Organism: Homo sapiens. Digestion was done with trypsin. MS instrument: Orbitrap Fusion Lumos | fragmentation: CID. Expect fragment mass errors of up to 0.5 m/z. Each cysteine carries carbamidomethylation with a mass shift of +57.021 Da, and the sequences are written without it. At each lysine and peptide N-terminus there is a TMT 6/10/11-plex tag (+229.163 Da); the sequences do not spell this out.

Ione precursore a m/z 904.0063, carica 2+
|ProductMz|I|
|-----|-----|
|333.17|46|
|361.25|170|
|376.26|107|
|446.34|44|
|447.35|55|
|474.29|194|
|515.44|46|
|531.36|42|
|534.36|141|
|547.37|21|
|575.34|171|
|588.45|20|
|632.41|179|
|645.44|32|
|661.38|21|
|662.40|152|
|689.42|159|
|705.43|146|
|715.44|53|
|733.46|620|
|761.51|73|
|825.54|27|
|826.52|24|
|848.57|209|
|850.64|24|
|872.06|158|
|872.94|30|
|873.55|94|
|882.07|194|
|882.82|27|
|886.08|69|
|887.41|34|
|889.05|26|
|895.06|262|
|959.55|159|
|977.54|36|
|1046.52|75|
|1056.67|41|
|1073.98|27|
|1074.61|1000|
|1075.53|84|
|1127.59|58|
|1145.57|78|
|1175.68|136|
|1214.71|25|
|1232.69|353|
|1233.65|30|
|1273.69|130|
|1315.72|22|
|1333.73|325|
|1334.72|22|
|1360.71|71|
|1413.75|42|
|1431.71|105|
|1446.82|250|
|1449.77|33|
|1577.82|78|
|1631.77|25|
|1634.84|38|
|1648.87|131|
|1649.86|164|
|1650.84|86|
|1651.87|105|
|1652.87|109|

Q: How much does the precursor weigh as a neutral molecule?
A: The m/z less the proton mass (1.00728), all multiplied by 2, is 1805.998 Da.

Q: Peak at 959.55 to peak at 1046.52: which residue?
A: Delta = 86.97; match: serine (S) (residue mass 87.03).

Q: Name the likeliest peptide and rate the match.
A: MLTGTPESVQSAK
Probability: 99%
Alternatives: none in contention

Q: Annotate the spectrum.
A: 333.17 a(1) | 361.25 b(1) | 376.26 y(1) | 446.34 a(2) | 447.35 y(2) | 474.29 b(2) | 534.36 y(3) | 547.37 a(3) | 575.34 b(3) | 632.41 b(4) | 645.44 y(4)-17 | 662.40 y(4) | 705.43 a(5) | 715.44 b(5)-18 | 733.46 b(5) | 761.51 y(5) | 848.57 y(6) | 895.06 parent-18^2 | 959.55 b(7) | 977.54 y(7) | 1046.52 b(8) | 1056.67 y(8)-18 | 1074.61 y(8) | 1075.53 y(8) M+1 | 1127.59 b(9)-18 | 1145.57 b(9) | 1175.68 y(9) | 1214.71 y(10)-18 | 1232.69 y(10) | 1233.65 y(10) M+1 | 1273.69 b(10) | 1315.72 y(11)-18 | 1333.73 y(11) | 1334.72 y(11) M+1 | 1360.71 b(11) | 1413.75 b(12)-18 | 1431.71 b(12) | 1446.82 y(12)

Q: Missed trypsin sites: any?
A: Missed cleavages: none.